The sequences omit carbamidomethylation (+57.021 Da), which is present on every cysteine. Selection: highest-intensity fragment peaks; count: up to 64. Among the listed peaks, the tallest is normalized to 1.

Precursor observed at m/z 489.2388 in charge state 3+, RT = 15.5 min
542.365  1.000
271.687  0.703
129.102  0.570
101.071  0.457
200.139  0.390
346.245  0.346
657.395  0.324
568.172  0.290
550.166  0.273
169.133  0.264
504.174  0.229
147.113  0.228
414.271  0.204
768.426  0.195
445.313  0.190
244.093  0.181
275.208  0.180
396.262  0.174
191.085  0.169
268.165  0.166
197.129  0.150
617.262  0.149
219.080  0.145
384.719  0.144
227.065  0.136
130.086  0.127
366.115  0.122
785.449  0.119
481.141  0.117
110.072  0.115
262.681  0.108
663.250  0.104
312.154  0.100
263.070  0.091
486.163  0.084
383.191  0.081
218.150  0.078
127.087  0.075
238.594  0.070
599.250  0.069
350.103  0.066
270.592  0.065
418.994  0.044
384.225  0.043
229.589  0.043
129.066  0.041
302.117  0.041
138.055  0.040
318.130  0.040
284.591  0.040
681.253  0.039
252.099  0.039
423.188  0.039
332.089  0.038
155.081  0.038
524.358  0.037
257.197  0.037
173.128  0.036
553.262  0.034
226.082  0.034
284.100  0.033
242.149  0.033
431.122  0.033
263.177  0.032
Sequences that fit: {"M(ox)AM(ox)DSLQDPVAKK": "very strong, 99%"}
Elemental formula: C60H104N16O22S2
Monoisotopic mass: 1464.6953 Da
Precursor mass error: -0.5 ppm
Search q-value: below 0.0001
Taxon: Caulobacter vibrioides
Residues whose order the peaks leave open: M1-A2
Annotated peaks: 101.07 = Imm-Q, 129.10 = y1-H2O, 130.09 = y1-NH3, 147.11 = y1, 155.08 = b2-CH4SO, 169.13 = internal PV-CO, 191.09 = a2, 197.13 = internal PV, 200.14 = internal AK, 219.08 = b2, 242.15 = internal LQ, 244.09 = internal QD, 257.20 = y2-H2O, 263.07 = internal M(ox)D, 263.18 = y5-NH3++, 268.17 = internal PVA, 271.69 = y5++, 275.21 = y2, 302.12 = b3-CH4SO, 312.15 = internal DPV, 332.09 = internal M(ox)DS-H2O, 346.25 = y3, 350.10 = internal M(ox)DS, 366.12 = b3, 383.19 = internal DPVA, 384.23 = y7-H2O++, 384.72 = y7-NH3++, 396.26 = internal PVAK, 445.31 = y4, 481.14 = b4, 504.17 = b5-CH4SO, 542.37 = y5, 550.17 = b5-H2O, 568.17 = b5, 617.26 = b6-CH4SO, 657.40 = y6, 663.25 = b6-H2O, 681.25 = b6, 768.43 = y7-NH3, 785.45 = y7

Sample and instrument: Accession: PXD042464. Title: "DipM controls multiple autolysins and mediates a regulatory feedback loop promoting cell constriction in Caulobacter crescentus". The sample was obtained from Caulobacter vibrioides. Sample conditions: strain: NA1000 derivative; material: cells; extract: anti-FLAG co-immunoprecipitation after formaldehyde crosslinking. The protease here was trypsin. Which instrument and fragmentation? Q Exactive Plus and HCD.